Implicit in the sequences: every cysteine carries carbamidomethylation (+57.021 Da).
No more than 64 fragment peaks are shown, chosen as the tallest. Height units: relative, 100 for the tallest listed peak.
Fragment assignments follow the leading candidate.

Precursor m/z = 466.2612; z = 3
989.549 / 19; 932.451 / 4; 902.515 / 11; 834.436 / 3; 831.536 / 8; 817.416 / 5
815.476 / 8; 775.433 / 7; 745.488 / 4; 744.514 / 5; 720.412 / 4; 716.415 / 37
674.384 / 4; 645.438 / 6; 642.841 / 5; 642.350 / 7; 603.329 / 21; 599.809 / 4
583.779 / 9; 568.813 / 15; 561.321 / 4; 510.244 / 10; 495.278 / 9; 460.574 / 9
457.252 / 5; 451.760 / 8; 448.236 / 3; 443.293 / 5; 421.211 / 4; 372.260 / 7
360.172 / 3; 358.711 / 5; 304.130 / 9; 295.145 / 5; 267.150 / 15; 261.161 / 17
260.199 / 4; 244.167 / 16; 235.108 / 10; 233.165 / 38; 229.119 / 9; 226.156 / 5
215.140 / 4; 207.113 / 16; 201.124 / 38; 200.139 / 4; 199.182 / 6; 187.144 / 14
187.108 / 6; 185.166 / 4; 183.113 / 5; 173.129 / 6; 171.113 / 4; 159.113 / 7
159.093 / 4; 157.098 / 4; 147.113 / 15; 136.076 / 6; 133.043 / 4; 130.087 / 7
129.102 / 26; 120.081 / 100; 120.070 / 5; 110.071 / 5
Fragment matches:
| m/z | ion |
|---|---|
| 147.113 | y_1 +K |
| 244.167 | y_2 +P |
| 372.260 | y_3 +K |
| 603.329 | y_5 +CA |
| 716.415 | y_6 +L |
| 358.711 | y_6^2 |
| 815.476 | y_7 +V |
| 902.515 | y_8 +S |
| 451.760 | y_8^2 |
| 989.549 | y_9 +S |
| 495.278 | y_9^2 |
| 568.813 | y_10^2 +F |
| 642.350 | y_11^2 +F |
| 261.161 | b_2 +IF |
| 129.102 | y_1-H2O |
| 130.087 | y_1-NH3 |
| 226.156 | y_2-H2O |
| 233.165 | a_2 |
| 159.113 | internal-SV-CO |
| 187.108 | internal-SV |
| 200.139 | internal-AK |
| 207.113 | internal-FS-CO |
| 235.108 | internal-FS |
| 267.150 | internal-FF-CO |
| 295.145 | internal-FF |
| 360.172 | internal-CAK |
| 421.211 | internal-FSSV |
| 120.081 | immonium F |
| 133.043 | immonium C(cam) |
Best hit: IFFSSVLCAKPK 0.99
Mods: only the fixed ones
Calculated mass: 1395.7584 Da
Error: +2.4 ppm
Bond coverage: 10 of 11
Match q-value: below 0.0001
Protein match: tRNA (cytidine(32)/guanosine(34)-2'-O)-methyltransferase (Ftsj1, Q8CBC7)
Location: 172-183
Neutral mass: 1395.762 Da

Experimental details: Taxonomy: Mus musculus. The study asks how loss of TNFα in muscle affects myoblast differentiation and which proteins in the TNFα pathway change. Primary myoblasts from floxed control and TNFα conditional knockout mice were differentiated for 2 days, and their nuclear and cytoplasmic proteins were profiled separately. Proteolytic enzyme: trypsin. Recorded with HCD fragmentation (instrument: Orbitrap Exploris 480).